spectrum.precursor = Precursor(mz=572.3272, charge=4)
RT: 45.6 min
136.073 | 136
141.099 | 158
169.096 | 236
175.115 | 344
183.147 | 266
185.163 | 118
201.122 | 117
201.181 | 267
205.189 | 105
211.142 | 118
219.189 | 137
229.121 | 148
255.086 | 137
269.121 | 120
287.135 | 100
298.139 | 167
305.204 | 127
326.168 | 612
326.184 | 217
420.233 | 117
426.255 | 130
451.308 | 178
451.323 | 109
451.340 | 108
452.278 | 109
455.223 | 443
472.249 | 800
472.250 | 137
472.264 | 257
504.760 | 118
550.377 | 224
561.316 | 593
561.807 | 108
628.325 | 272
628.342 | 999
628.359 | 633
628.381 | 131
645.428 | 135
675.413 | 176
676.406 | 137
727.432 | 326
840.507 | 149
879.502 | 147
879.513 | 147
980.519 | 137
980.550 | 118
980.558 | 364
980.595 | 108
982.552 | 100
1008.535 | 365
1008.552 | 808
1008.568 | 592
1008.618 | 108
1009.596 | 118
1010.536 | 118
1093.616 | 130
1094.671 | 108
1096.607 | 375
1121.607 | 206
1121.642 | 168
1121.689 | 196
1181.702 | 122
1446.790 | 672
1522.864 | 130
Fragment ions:
175.115	y1
472.250	y4
628.342	y6
840.507	y8
675.413	b3
879.502	b5
1008.535	b6
1121.642	b7
561.316	b7++
1446.790	b10
287.135	y2-NH3
455.223	y4-NH3
980.550	a6
298.139	internal PAE
Likeliest peptide: (itraq8)-RVDGFEIPLDLVGVPAER, probability 0.90
Elemental formula: C96[13C]7H168N27[15N]O30 | Monoisotopic mass: 2285.2686 Da | Precursor mass error: +4.8 ppm | Share of listed intensity explained: 30% | Bonds covered: 8 of 17 | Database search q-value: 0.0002 | From protein: NAD-dependent epimerase/dehydratase domain-containing protein (Ahy_Scaffold1g107400, A0A444WVP5) | Protein's organism: Arachis hypogaea | Measured neutral mass: 2285.280 Da

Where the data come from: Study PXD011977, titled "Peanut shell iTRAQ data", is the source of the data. The origin of the sample is Arachis hypogaea. Proteins were digested with trypsin. Instrument used: TripleTOF 5600.